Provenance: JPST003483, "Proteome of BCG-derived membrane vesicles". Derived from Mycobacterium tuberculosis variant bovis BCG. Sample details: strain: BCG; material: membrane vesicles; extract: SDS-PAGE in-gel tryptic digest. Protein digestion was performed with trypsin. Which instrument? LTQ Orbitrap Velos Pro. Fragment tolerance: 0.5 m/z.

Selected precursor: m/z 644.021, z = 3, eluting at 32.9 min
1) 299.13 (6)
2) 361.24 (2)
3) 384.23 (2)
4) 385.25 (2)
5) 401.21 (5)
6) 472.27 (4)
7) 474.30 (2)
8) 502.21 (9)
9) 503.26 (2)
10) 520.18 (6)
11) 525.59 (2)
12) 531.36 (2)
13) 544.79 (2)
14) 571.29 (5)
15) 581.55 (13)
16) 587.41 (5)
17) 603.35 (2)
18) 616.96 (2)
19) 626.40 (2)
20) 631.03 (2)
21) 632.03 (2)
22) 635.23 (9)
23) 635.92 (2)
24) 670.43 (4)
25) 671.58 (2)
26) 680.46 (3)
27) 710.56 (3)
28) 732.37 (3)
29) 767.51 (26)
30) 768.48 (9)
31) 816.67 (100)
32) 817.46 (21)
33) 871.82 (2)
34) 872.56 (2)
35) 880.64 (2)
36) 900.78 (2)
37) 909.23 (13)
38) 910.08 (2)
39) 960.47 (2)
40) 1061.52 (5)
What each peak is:
299.13  b3
385.25  y3
472.27  y4
571.29  y5
581.55  y16-H2O 3+
587.41  y16 3+
626.40  b6
631.03  b12 2+
670.43  y6
671.58  y6 isotope
680.46  b13 2+
710.56  y13 2+
816.67  y15 2+
909.23  y17 2+
Hits:
1. IGQPDDGVVHELVVSPLR [firm, 99%]
Chemical formula: C85H140N24O27
Calculated mass: 1929.0320 Da
Matched intensity: 56%
Backbone bonds with an ion: 9 of 17
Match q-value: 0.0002
From protein: Antibiotic ABC transporter (ctaA, A0A0E7ZIT7)
Residues: 153-170
Neutral mass: 1929.041 Da